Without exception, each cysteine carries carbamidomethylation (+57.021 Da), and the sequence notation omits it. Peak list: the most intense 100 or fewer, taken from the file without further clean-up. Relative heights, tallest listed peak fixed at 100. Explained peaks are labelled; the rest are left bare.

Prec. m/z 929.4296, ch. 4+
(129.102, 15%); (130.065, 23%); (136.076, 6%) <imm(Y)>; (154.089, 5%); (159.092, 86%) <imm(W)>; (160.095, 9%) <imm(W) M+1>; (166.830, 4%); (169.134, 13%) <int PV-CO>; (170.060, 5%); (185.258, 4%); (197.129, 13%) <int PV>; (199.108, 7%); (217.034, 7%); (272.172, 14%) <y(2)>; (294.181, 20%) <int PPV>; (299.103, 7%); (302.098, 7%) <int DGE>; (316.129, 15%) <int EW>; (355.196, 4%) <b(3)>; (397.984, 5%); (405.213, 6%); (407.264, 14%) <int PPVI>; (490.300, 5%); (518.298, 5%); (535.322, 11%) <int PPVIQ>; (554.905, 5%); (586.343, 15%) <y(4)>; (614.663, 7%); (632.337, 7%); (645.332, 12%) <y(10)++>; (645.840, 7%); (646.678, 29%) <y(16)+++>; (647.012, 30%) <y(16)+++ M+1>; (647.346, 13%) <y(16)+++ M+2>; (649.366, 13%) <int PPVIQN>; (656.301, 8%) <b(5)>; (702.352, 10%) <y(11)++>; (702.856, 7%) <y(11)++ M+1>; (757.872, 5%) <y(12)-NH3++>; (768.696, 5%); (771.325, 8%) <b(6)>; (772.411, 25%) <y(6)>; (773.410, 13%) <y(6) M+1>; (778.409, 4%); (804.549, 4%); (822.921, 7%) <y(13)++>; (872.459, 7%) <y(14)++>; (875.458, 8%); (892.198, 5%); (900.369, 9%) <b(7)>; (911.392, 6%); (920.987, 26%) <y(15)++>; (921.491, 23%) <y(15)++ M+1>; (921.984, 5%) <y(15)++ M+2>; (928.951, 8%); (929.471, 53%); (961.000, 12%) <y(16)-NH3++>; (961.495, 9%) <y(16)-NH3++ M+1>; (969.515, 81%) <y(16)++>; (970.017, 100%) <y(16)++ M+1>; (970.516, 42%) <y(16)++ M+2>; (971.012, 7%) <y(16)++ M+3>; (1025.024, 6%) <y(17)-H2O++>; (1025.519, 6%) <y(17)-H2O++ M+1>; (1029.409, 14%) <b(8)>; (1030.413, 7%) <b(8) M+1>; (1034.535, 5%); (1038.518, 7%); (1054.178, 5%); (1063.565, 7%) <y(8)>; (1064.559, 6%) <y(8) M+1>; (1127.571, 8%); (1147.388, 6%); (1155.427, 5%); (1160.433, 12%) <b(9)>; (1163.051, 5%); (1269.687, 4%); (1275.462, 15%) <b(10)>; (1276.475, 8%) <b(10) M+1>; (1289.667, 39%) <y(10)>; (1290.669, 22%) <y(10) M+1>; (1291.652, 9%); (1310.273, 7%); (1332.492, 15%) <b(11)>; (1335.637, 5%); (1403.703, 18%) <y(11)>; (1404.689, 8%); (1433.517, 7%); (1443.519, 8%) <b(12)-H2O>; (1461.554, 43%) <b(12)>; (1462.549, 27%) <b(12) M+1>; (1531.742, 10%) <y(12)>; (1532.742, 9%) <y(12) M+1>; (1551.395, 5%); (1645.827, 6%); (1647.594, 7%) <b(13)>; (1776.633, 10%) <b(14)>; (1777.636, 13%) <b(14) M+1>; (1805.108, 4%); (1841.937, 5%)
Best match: KPEDWDEEMDGEWEPPVIQNPEYKGEWKPR selected as M+1, 90%
Mods: none; Elemental formula: C167H237N41O54S; Explained intensity: 77%; Cleavages seen: 21 of 29; Taxon: Homo sapiens; Neutral mass: 3713.689 Da (M+1 peak); Residues the ladder does not order: K1-E3, D4-W5, P21-E22, Y23-K24, G25-E26, W27-K28, P29-R30

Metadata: The sample was taken from Homo sapiens. The sample: clinical group: histologically normal; time: adult; material: gallbladder; extract: basic reversed-phase peptide fractionation; method: basic reversed-phase fractionation, LTQ Orbitrap Elite; fraction: 02. Enzyme used for proteolysis: trypsin. For these spectra the fragmentation method was HCD.